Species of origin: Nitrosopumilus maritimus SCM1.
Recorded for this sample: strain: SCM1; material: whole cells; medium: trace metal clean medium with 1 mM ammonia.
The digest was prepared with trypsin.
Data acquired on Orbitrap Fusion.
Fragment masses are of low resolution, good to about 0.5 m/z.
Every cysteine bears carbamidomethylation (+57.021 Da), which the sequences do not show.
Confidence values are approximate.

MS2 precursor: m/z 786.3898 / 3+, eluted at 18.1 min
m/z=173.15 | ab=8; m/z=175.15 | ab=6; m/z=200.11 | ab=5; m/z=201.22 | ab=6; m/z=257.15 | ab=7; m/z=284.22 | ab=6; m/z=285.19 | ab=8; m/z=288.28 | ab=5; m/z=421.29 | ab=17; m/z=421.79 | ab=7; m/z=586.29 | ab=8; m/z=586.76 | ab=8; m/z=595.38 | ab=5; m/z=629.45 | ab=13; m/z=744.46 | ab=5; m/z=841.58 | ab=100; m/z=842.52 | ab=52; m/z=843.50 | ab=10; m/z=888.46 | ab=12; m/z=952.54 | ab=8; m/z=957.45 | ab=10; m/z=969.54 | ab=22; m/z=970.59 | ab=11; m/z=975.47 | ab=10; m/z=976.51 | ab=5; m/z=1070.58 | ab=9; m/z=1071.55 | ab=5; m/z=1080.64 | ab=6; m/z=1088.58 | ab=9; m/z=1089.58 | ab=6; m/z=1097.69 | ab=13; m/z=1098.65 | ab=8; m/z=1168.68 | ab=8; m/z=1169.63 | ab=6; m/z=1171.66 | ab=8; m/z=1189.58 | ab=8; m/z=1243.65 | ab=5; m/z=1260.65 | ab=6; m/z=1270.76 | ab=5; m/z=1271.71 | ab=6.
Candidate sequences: {"FHTQTSGESLTAQQPDNNIIR": "99%"}
Molecular formula: C99H157N31O36
Calculated mass: 2356.1408 Da
Error: +2.9 ppm
From protein: Methylmalonyl-CoA mutase, large subunit (Nmar_0954, A9A2D9)
Measured neutral mass: 2356.148 Da
Fragment ions:
y1: 175.15
y3^2: 201.22
a2: 257.15
b2: 285.19
y2: 288.28
y7^2: 421.29
b11-18^2: 586.29
b11^2: 595.38
y5: 629.45
y6: 744.46
y7: 841.58
y7 13C: 842.52
b8: 888.46
y8-17: 952.54
b9-18: 957.45
y8: 969.54
y8 13C: 970.59
b9: 975.47
b9 13C: 976.51
b10-18: 1070.58
y9-17: 1080.64
b10: 1088.58
b10 13C: 1089.58
y9: 1097.69
y9 13C: 1098.65
y10: 1168.68
y10 13C: 1169.63
b11-18: 1171.66
b11: 1189.58
b12-17: 1243.65
b12: 1260.65